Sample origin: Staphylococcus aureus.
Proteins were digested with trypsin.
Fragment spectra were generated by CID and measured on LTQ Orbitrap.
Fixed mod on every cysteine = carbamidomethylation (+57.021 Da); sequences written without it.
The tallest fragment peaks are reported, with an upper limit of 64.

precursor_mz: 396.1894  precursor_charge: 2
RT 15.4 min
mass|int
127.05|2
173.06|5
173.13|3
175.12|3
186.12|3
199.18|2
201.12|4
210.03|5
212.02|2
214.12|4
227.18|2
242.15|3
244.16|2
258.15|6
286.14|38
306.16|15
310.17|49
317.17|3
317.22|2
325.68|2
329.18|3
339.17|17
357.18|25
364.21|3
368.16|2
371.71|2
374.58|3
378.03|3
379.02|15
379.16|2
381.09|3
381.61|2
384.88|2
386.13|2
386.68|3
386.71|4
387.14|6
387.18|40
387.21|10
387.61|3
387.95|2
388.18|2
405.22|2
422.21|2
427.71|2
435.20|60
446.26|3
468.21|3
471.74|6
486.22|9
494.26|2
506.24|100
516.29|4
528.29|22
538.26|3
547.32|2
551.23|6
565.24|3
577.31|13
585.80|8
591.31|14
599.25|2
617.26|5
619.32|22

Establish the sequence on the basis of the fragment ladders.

Precursor m/z 396.1894, charge 2+, neutral mass 790.364 Da.

Start at 19.018 (water plus a proton) and follow the y series from the C-terminus:
y1 175.12: +156.10 = R
y2 306.16: +131.04 = M
y3 435.20: +129.04 = E
y4 506.24: +71.04 = A
y5 619.32: +113.08 = L/I
Gap between the last y ion and the whole peptide (MH+): 172.05 = a gap that fits D + G (order open)

Here is the b series, read from the N-terminus and starting from a proton (1.007):
b2 173.06: +172.05 = a gap that fits D + G (order open)
b3 286.14: +113.08 = L/I
b4 357.18: +71.04 = A
b5 486.22: +129.04 = E
b6 617.26: +131.04 = M
Beyond the last b ion, up to the whole peptide (MH+, less water): 156.10 = R

These singly charged ions give only part of the sequence: [172.05 Da]LAEMR. I and L are not distinguished.

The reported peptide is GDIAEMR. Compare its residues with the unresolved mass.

172.05 = GD (calculated 172.048)
Peptide mass: 790.364 Da (calculated).

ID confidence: 99%
Peak labels:
173.06 b2
175.12 y1
258.15 a3
286.14 b3
306.16 y2
310.17 y5++
329.18 a4
339.17 b4-H2O
357.18 b4
387.18 precursor-H2O++
435.20 y3
468.21 b5-H2O
486.22 b5
506.24 y4
599.25 b6-H2O
617.26 b6
619.32 y5